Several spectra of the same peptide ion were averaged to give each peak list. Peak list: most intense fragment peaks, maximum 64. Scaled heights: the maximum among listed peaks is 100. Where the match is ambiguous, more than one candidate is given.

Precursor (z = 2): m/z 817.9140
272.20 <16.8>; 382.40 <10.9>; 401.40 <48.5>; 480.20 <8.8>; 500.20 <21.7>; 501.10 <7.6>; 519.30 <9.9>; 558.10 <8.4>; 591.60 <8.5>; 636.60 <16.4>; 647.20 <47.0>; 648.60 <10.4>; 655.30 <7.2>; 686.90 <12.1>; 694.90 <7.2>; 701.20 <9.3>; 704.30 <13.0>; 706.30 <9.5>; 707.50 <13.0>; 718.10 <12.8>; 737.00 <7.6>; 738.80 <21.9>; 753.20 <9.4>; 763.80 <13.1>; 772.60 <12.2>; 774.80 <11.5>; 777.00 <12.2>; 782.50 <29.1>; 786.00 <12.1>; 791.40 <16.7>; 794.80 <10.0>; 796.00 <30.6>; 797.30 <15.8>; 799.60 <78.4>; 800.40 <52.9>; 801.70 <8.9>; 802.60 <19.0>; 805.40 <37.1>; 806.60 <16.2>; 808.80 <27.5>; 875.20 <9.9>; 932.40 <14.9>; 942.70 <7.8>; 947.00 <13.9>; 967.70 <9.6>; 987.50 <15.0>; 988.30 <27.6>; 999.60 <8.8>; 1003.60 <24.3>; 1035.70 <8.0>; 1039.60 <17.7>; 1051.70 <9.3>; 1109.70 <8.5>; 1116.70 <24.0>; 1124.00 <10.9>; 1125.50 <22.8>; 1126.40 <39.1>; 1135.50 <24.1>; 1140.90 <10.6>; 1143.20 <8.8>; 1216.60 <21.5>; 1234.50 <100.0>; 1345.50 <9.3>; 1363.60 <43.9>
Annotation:
272.20: y2
401.40: y3
500.20: y4
519.30: b5
647.20: y5
808.80: parent-H2O²⁺
875.20: b9
932.40: y8
988.30: b10
1003.60: y9
1116.70: y10
1135.50: b11
1216.60: b12-H2O
1234.50: b12
1345.50: b13-H2O
1363.60: b13
Suggested sequence: STC[+57.0215]VAIADGLFVEPR
Confidence: very strong
Not ruled out: none close
Monoisotopic mass: 1633.8134 Da
Intensity explained: 38%
Protein: UPF0644 protein PB2B4.06 (SPAPB2B4.06, Q9HDW5)
Position in protein: 228-242
Stretches of unproven order: S1-A5, D8-G9, P14-R15

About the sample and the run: The sample derives from Schizosaccharomyces pombe. Fragmentation by CID. The fragment scans are low resolution (about ±0.5 m/z).